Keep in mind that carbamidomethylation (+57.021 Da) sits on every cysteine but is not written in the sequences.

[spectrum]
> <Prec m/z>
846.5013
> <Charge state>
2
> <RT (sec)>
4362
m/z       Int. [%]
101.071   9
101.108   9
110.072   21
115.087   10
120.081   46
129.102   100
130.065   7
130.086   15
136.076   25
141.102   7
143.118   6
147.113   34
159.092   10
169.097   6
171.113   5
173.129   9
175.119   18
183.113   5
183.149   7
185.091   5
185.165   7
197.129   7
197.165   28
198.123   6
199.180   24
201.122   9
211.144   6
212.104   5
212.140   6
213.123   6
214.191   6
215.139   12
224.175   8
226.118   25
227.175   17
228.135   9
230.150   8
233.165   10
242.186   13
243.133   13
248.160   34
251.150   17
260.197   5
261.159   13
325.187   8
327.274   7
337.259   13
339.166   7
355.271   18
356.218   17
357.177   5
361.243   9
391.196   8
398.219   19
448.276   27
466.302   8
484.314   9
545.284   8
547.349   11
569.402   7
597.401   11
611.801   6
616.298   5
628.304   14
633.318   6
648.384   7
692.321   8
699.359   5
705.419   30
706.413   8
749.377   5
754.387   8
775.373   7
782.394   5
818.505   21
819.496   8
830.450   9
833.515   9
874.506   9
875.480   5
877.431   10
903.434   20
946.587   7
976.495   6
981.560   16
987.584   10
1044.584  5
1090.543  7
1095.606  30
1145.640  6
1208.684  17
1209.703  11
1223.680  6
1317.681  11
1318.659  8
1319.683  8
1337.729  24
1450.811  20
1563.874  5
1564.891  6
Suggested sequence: KLIELNYLGTVSLTK - 0.99
Chemical formula: C78H134N18O23 | Mass error: +0.7 ppm | Explained intensity: 48% | Bonds covered: 14 of 14 | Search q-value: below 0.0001 | Protein: Dehydrogenase/reductase SDR family member 7 (DHRS7, Q9Y394) | Protein positions: 157-171 | Residues the ladder does not order: none
Ion assignments: 101.108 (a1), 129.102 (y1-H2O), 130.086 (y1-NH3), 136.076 (immonium Y), 147.113 (y1), 214.191 (a2), 224.175 (b2-H2O), 230.150 (y2-H2O), 242.186 (b2), 248.160 (y2), 327.274 (a3), 337.259 (b3-H2O), 339.166 (int. ELN-H2O), 355.271 (b3), 356.218 (int. LIE), 357.177 (int. ELN), 361.243 (y3), 391.196 (int. LNY), 448.276 (y4), 466.302 (b4-H2O), 484.314 (b4), 547.349 (y5), 569.402 (a5), 597.401 (b5), 648.384 (y6), 705.419 (y7), 818.505 (y8), 874.506 (b7), 981.560 (y9), 987.584 (b8), 1095.606 (y10), 1145.640 (b10), 1208.684 (y11), 1337.729 (y12), 1450.811 (y13), 1563.874 (y14)
Likely also present: LFIGGLNVQTSESGLR, 2+, precursor 845.96. Ions: 175.119 (y1), 261.159 (b2), 749.377 (y7), 877.431 (y8), 1090.543 (y10), 1317.681 (y13)

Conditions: The sample material stems from Homo sapiens. Experimental condition: strain: VCaP; material: prostate cancer cell line. The peptides result from digestion with trypsin. MS2 spectra: HCD, acquired on Q Exactive Plus.